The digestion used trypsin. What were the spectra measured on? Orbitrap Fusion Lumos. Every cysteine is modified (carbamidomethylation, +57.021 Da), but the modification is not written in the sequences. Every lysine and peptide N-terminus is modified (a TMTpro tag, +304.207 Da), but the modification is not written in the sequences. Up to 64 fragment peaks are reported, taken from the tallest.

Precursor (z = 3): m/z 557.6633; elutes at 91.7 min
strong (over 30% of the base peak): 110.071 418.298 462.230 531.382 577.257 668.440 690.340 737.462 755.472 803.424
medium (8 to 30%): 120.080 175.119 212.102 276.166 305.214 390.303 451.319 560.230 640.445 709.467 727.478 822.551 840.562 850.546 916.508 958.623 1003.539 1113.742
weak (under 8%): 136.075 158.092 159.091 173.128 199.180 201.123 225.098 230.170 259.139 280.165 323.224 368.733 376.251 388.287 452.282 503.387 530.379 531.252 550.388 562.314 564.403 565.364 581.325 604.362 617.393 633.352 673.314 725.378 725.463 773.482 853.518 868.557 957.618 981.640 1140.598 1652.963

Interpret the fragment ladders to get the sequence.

Precursor: m/z 557.6633; charge: 3+; neutral mass: 1669.968 Da.

y ions in order from the C-terminus, measured from water plus a proton (19.018):
y1 175.119: +156.101 = R
y2 276.166: +101.047 = T
y 462.230: +186.064 = possibly W, or A + D, or E + G
y 577.257: +115.027 = tentatively D
y 690.340: +113.083 = L/I
y 803.424: +113.084 = L/I
y 916.508: +113.084 = L/I
y 1003.539: +87.031 = S
y 1140.598: +137.059 = H
The last y ion falls 530.38 short of MH+, which corresponds to tentatively L/I + L/I, after taking off the terminal +304.21

Take a proton (1.007) as the start and read the b series from the N-terminus:
b1 418.298: +417.291 = L/I with the terminal +304.21
b2 531.382: +113.084 = L/I
b3 668.440: +137.058 = H
b4 755.472: +87.032 = S
b5 868.557: +113.085 = L/I
b6 981.640: +113.083 = L/I

These singly charged ions give only part of the sequence: LLHSLLL<115.027><186.064>TR. Leu and Ile weigh the same, so both are written L.

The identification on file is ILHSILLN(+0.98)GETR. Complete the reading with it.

115.027 Da is N(+0.98), whose residues add up to 115.027.
186.064 Da is GE, whose residues add up to 186.064.
Total: 1669.969 Da calculated, 1669.968 Da from the precursor.

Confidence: 99%
Ion assignments: {"b2": 531.382, "b4": 755.472, "b4-H2O": 737.462, "y4": 462.230, "b3": 668.440, "imm(H)": 110.071, "y5": 577.257, "b1": 418.298, "y6": 690.340, "y7": 803.424, "y2": 276.166, "y9": 1003.539, "a4": 727.478, "b5-H2O": 850.546, "y8": 916.508, "cleaved tag": 305.214, "y1": 175.119, "y5-NH3": 560.230, "a1": 390.303, "a5": 840.562, "a3": 640.445, "b5": 868.557, "y2-NH3": 259.139, "internal SI-CO": 173.128, "y6-NH3": 673.314, "internal SI": 201.123, "internal HS": 225.098, "a2": 503.387, "y1-NH3": 158.092, "y10": 1140.598, "b6": 981.640}